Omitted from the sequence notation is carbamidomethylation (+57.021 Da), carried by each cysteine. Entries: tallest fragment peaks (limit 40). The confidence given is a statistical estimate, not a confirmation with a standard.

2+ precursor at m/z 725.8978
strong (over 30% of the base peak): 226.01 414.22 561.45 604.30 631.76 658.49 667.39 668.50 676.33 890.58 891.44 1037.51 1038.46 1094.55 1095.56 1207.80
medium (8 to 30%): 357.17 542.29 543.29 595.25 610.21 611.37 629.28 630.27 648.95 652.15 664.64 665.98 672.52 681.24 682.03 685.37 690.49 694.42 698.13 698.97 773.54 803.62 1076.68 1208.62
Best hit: DKLGFSSSSKPKAV, high
Mods: none
Elemental formula: C64H107N17O21
Monoisotopic mass: 1449.7827 Da
Share of listed intensity explained: 66%
Cleavages seen: 10 of 13
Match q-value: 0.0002
Measured neutral mass: 1449.781 Da
Order taken from the database: K10-K12
What each peak is: 226.01 is b2-H2O; 357.17 is b3; 414.22 is y4 or b4; 542.29 is y5; 543.29 is b5-H2O; 561.45 is b5; 604.30 is y12^2; 629.28 is y6; 631.76 is b12^2; 667.39 is b13^2; 668.50 is y13^2; 803.62 is y8; 890.58 is y9; 891.44 is y9+i; 1037.51 is y10; 1038.46 is y10+i; 1094.55 is y11; 1095.56 is y11+i; 1207.80 is y12; 1208.62 is y12+i

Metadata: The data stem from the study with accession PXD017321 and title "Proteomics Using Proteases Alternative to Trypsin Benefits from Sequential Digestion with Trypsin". Sample from Schizosaccharomyces pombe OY26. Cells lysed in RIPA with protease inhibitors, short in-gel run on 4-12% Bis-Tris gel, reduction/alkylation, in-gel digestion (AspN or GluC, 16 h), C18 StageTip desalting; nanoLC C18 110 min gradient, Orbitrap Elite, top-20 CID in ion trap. Cleaved with Asp-N. Precursors were fragmented using CID; instrument: LTQ Orbitrap Elite. Fragments were measured at unit resolution, so match them within 0.5 m/z.